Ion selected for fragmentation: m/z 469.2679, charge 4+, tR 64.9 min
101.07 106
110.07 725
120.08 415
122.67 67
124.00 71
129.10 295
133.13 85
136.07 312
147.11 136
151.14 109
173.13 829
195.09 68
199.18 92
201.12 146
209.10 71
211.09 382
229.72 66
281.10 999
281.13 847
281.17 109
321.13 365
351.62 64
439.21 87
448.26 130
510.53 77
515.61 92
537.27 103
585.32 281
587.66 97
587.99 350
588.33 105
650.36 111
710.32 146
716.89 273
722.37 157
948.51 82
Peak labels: 147.11 y1, 448.26 y4, 585.32 y5, 722.37 y6, 716.89 y12++, 587.66 y15+++, 201.12 b2, 650.36 b6, 129.10 y1-H2O, 173.13 a2, 439.21 int(HGML), 101.07 imm(Q), 110.07 imm(H), 136.07 imm(Y)
Best match: ISLQHALYLLHHGMLK
Conf.: 0.99
Not ruled out: n/a
Matched intensity: 44%
Measured neutral mass: 1873.042 Da
Order not shown by the fragments: L3-Q4, H5-A6, L7-L10, G13-L15

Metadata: Sample origin: Homo sapiens. The sample: extract: diGly (K-epsilon-GG) ubiquitin remnant enrichment; method: triplex SILAC (light/medium/heavy), basic reversed-phase fractionation, Q Exactive; silac mix: light lenalidomide 1 uM, medium lenalidomide 0.1 uM, heavy DMSO; fraction: 7. Proteins were proteolysed with trypsin. Fragmentation | HCD.